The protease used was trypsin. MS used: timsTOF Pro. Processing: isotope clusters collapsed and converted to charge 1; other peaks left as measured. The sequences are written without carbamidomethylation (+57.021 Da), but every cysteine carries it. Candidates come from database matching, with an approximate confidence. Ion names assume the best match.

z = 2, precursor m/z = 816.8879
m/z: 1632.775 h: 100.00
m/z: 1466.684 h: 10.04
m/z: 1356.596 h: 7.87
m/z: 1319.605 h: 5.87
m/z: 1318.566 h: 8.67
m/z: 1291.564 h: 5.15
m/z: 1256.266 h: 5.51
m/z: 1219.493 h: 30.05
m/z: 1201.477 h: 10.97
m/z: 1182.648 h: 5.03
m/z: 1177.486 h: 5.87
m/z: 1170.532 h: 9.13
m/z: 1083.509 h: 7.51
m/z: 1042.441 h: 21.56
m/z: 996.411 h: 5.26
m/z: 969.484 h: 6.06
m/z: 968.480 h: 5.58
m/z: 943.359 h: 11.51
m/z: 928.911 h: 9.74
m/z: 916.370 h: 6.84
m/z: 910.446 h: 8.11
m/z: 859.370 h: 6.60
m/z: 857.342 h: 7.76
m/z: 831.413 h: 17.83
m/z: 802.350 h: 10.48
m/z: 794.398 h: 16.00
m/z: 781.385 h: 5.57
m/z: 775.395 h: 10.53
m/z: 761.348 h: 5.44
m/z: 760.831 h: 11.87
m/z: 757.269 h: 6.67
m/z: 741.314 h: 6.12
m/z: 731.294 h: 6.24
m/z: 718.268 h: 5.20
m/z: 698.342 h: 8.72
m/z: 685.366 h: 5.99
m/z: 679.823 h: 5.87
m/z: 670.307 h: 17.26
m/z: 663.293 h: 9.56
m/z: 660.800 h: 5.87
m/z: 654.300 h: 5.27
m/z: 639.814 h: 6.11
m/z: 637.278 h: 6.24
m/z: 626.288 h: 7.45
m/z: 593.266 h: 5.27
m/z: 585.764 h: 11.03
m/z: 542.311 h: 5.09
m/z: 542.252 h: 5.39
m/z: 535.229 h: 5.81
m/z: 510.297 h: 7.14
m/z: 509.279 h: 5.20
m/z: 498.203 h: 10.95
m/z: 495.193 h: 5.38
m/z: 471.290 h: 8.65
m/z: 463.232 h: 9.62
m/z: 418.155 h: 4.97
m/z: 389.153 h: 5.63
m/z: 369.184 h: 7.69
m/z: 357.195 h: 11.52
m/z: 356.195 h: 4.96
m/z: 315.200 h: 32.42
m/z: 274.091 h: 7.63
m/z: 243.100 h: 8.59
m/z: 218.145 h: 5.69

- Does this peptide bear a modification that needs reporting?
  No reportable modification.

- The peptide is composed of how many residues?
  Number of residues: 15.

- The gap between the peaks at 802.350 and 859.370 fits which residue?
  That is a gap of 57.020, so it matches glycine (G) (residue mass 57.021).

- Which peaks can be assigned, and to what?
  * 218.145 = y2
* 315.200 = y3
* 471.290 = y5
* 831.413 = y9
* 968.480 = y10
* 1083.509 = y11
* 542.252 = y11++
* 1170.532 = y12
* 585.764 = y12++
* 1356.596 = y13
* 463.232 = b3
* 802.350 = b6
* 859.370 = b7
* 1219.493 = b11
* 1318.566 = b12
* 670.307 = y13-NH3++
* 1201.477 = b11-H2O
* 969.484 = y10 13C

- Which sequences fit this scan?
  {"LYWSDHGTDSGVPAK": 0.99}

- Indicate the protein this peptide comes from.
  Low-density lipoprotein receptor-related protein 2 (Lrp2, A2ARV4), residues 1886 to 1900.

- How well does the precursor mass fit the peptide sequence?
  Calc. m/z 816.8863, error +2.0 ppm.

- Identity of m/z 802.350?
  It is b6 at m/z 802.350: the first 6 residues (LYWSDH), charge 1+.